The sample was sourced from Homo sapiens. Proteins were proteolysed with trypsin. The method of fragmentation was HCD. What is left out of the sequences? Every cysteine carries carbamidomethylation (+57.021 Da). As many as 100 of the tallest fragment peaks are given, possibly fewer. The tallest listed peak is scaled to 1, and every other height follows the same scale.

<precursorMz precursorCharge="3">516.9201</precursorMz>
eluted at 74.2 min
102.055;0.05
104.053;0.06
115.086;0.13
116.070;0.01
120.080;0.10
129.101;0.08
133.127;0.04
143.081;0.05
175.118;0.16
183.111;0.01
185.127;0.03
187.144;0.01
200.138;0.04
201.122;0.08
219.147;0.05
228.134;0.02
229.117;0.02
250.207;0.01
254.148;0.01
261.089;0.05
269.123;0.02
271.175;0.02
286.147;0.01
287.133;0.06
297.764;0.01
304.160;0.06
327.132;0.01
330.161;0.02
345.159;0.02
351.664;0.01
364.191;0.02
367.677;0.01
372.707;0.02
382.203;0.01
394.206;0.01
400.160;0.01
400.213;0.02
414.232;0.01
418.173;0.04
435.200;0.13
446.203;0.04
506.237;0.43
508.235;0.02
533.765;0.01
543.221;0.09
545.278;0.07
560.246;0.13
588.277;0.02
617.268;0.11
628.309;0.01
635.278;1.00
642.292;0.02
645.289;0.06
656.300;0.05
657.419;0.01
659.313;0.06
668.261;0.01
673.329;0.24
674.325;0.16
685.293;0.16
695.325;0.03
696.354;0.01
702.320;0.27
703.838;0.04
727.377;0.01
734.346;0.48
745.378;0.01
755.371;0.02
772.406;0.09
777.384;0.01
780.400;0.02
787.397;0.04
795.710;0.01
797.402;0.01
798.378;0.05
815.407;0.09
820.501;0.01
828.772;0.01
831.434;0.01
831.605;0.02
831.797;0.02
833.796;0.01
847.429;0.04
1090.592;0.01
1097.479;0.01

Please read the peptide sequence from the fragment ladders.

Neutral precursor mass: 1547.738 Da, from m/z 516.9201 at charge 3+.

y-ion series, C-terminus onward, starting at 19.018 (water plus a proton):
y1 175.118: +156.100 = R
y2 304.160: +129.042 = E
y3 435.200: +131.040 = M
y4 506.237: +71.037 = A
y5 635.278: +129.041 = E
y6 734.346: +99.068 = V
y7 847.429: +113.083 = L/I
Difference between MH+ and the last y ion: 701.32 = a gap of unknown composition

b series | from N-terminus | start H+ (1.007):
b ion 143.081: +142.074 = tentatively A + A
b ion 271.175: +128.094 = K
b ion 400.213: +129.038 = E
b ion 588.277: +188.064 = a gap that fits G + M, or S + T (order open)
b ion 702.320: +114.043 = N
b ion 815.407: +113.087 = L/I

Putting the steps together: (142.074 Da)KE(188.064 Da)NLVEAMER. This is not a full sequence. Read L as L or I.

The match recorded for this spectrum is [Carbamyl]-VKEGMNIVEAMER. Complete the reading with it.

142.074: [Carbamyl]-V, 142.074 by calculation
188.064: GM, 188.062 by calculation
The whole peptide comes to 1547.744 Da, against 1547.738 measured.

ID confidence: 0.99
Ion assignments: imm E = 102.055, imm M = 104.053, a1 = 115.086, b1 = 143.081, y1 = 175.118, NI-CO internal = 200.138, VE-CO internal = 201.122, NI internal = 228.134, VE internal = 229.117, b2-NH3 = 254.148, ME internal = 261.089, b2 = 271.175, y2-H2O = 286.147, y2-NH3 = 287.133, y2 = 304.160, b6^2 = 351.664, y6^2 = 367.677, b3-H2O = 382.203, b3 = 400.213, y3-NH3 = 418.173, y3 = 435.200, KEGM internal = 446.203, y4 = 506.237, b5 = 588.277, y5-H2O = 617.268, y5 = 635.278, a6 = 674.325, b6-NH3 = 685.293, y12-NH3^2 = 695.325, b6 = 702.320, y12^2 = 703.838, y6 = 734.346, b7-NH3 = 798.378, b7 = 815.407, y7 = 847.429